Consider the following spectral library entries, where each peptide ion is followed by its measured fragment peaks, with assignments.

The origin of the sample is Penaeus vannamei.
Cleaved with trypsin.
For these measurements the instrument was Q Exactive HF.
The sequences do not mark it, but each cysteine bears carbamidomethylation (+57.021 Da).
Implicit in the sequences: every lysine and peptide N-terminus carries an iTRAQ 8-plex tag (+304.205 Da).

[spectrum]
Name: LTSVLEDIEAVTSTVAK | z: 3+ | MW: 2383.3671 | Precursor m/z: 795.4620
102.05=14 (immonium E), 110.07=19, 123.02=23, 136.08=64, 136.08=11,
141.09=27, 143.10=16, 145.10=15, 147.11=25, 159.09=20,
163.11=14, 175.12=24, 201.09=11, 201.12=15, 201.18=48,
203.18=36, 205.19=19, 219.19=37, 221.19=18, 223.20=15,
229.12=14, 241.48=10, 243.14=16, 250.36=13, 253.08=60,
301.43=13, 305.21=33 (tag ion), 341.13=10, 358.16=22 (internal LED), 366.16=12,
404.28=18, 410.26=17, 418.29=42 (b1), 451.31=54 (y1), 522.35=85 (y2),
531.81=25, 588.34=37, 621.42=41 (y3), 652.86=17, 688.38=17,
705.43=32 (b4), 722.46=24 (y4), 809.50=33 (y5), 818.52=25 (b5), 910.54=26 (y6),
947.56=22 (b6), 956.56=12, 1062.60=100 (b7), 1175.69=23 (b8), 1304.73=16 (b9),
1602.80=12, 1636.20=12, 1682.79=12
Certainty: firm, 99%

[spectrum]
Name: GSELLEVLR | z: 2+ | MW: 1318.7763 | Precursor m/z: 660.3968
102.06=29 (immonium E), 104.05=15, 110.07=94, 112.09=11 (immonium R-NH3), 130.06=13,
136.08=63, 139.09=13, 141.09=24, 143.10=28, 143.11=13,
145.10=50, 145.11=12, 147.11=23, 149.12=13, 157.10=15,
158.08=17, 158.10=15 (y1-NH3), 159.09=42, 159.10=13, 160.09=31,
161.11=14, 163.10=16, 163.11=30, 175.12=98 (y1), 183.15=17,
201.12=15, 201.18=99, 203.18=34, 205.19=16, 213.09=12,
219.19=65, 221.19=31, 223.20=13, 229.12=11, 243.13=13,
253.08=38, 255.09=11, 271.17=14 (y2-NH3), 288.20=21 (y2), 304.16=16,
305.21=42, 323.22=16, 362.23=18 (b1), 387.27=23 (y3), 404.28=16,
418.29=39, 420.24=13, 434.25=13, 451.31=69, 497.81=11,
546.35=14, 578.31=20 (b3), 676.38=40, 691.40=19 (b4), 742.49=13 (y6),
804.48=16 (b5), 827.87=12, 933.52=27 (b6), 958.56=11 (y8), 1015.58=100,
1101.59=24, 1159.69=14, 1175.68=18, 1177.68=37
Certainty: firm, 99%

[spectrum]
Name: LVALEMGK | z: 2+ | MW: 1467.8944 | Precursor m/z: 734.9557
101.07=7, 102.06=7 (immonium E), 110.07=31, 130.07=8, 136.08=17,
139.09=10, 141.09=24, 143.10=28, 143.11=14, 145.10=46,
145.11=12, 147.11=25, 149.12=13, 156.08=8, 157.10=14,
158.08=9, 159.09=13, 159.10=11, 160.09=10, 161.11=10,
163.11=23, 175.12=17, 183.15=7, 188.11=11, 195.08=11,
201.18=86, 203.18=27, 205.19=17, 212.10=9, 219.19=73,
221.19=25, 223.20=16, 229.10=11, 253.08=40, 304.23=8,
305.21=43, 323.22=23, 342.18=9, 362.23=9, 376.24=9,
390.30=14 (a1), 404.27=12, 418.29=100 (b1), 420.24=8, 451.31=62 (y1),
475.32=8, 508.34=17 (y2), 517.36=30 (b2), 531.37=8, 532.38=13,
548.37=7, 564.40=8, 588.40=25 (b3), 639.38=12 (y3), 662.38=8,
701.49=9 (b4), 768.43=8 (y4), 830.52=13 (b5), 952.54=19 (y6), 1051.61=13 (y7),
1052.64=7, 1164.69=25, 1166.58=21, 1250.69=7
Certainty: firm, 99%

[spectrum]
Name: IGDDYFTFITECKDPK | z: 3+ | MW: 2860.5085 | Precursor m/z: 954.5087
110.07=10, 133.04=14 (immonium C(cam)), 136.08=19 (immonium Y), 139.09=12, 141.09=21,
143.10=21, 145.10=28, 145.11=7, 147.11=21, 149.12=11,
157.10=11, 159.09=22, 163.11=13, 167.08=7, 185.09=15,
201.18=64, 203.18=28, 205.19=16, 211.07=10, 219.19=49,
221.19=28, 223.20=16, 229.08=20, 242.08=27, 246.13=8,
253.08=13, 266.15=9, 268.09=28, 284.16=10, 286.10=26,
305.21=30, 323.22=10, 333.09=15, 383.12=12, 401.13=45,
418.16=36, 418.29=34 (b1), 451.31=73 (y1), 452.14=10, 470.15=77,
488.31=12, 488.81=15, 548.37=100 (y2), 561.16=34, 562.35=18 (a3),
579.37=25, 583.24=48, 590.34=12 (b3), 674.24=13, 675.25=14,
676.24=10, 692.46=34, 705.37=16 (b4), 773.31=8, 774.32=8,
868.44=10 (b5), 975.61=44, 976.61=54, 1015.50=8 (b6), 1116.55=7 (b7),
1157.58=16 (b14^2), 1278.75=10, 1279.15=8, 1279.70=15
Certainty: firm, 99%

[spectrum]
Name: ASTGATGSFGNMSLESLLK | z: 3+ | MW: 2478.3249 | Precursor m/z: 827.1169
104.05=12 (immonium M), 110.07=12, 136.08=8, 143.10=17, 145.10=26,
145.11=7, 163.11=12, 173.13=11 (internal SL-CO), 175.12=12, 201.12=14 (internal SL),
201.18=50, 219.19=56, 243.13=8 (internal LE), 253.08=25, 305.21=21,
312.15=9 (internal SLE-H2O), 319.14=7 (internal FGN), 323.22=6, 330.16=7 (internal SLE), 376.25=38 (b1),
397.22=7, 416.73=9, 418.29=12, 450.32=9, 451.32=100 (y1),
460.24=12, 463.28=8 (b2), 508.34=7, 519.78=7, 533.78=12,
539.76=7, 546.32=6 (b3-H2O), 564.40=79 (y2), 571.29=8, 581.28=7,
604.28=18, 613.28=37, 619.31=9, 621.35=7 (b4), 628.31=7,
669.82=15, 677.49=16 (y3), 692.39=35 (b5), 693.38=8, 693.83=35,
719.83=9, 728.84=9, 764.52=41 (y4), 765.53=11, 793.44=21 (b6),
850.45=17 (b7), 875.55=10 (y5-H2O), 893.56=24 (y5), 919.47=21 (b8-H2O), 937.49=29 (b8),
1006.64=9 (y6), 1066.54=8 (b9-H2O), 1084.56=12 (b9), 1088.58=7, 1093.68=13 (y7),
1141.57=14 (b10), 1255.62=16 (b11), 1387.66=6, 1456.67=7 (b13-NH3)
Certainty: firm, 99%

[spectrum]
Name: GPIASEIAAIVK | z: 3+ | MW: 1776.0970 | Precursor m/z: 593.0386
102.06=19 (immonium E), 110.07=6, 130.07=5, 136.08=28, 143.10=11,
145.10=16, 145.11=6, 157.13=9 (internal IA-CO), 158.08=6, 159.09=8,
160.09=6, 163.11=5, 175.12=8, 185.13=10 (internal IA), 185.16=7,
197.13=6, 199.07=13 (internal SE-H2O), 201.18=31, 203.18=5, 215.14=5,
217.08=6 (internal SE), 219.19=39, 221.19=6, 230.15=9, 233.13=5,
251.10=7, 253.08=5, 256.17=8 (internal IAA), 270.11=5, 272.69=8,
278.11=5, 279.09=5, 285.01=10, 286.69=7, 299.06=5,
305.21=15 (tag ion), 322.21=18, 355.07=22, 356.72=20, 362.23=17 (b1),
365.72=7, 418.29=9, 421.24=37, 430.24=21, 450.31=5,
451.23=5, 451.31=92 (y1), 486.79=36, 522.30=19, 549.38=6,
550.38=85 (y2), 572.37=26 (b3), 643.41=30 (b4), 663.47=26 (y3), 712.43=17 (b5-H2O),
730.44=12 (b5), 734.51=23 (y4), 805.54=15 (y5), 841.47=7 (b6-H2O), 858.48=7,
859.48=100 (b6), 972.56=11 (b7), 1043.60=12 (b8), 1114.64=18 (b9)
Certainty: firm, 99%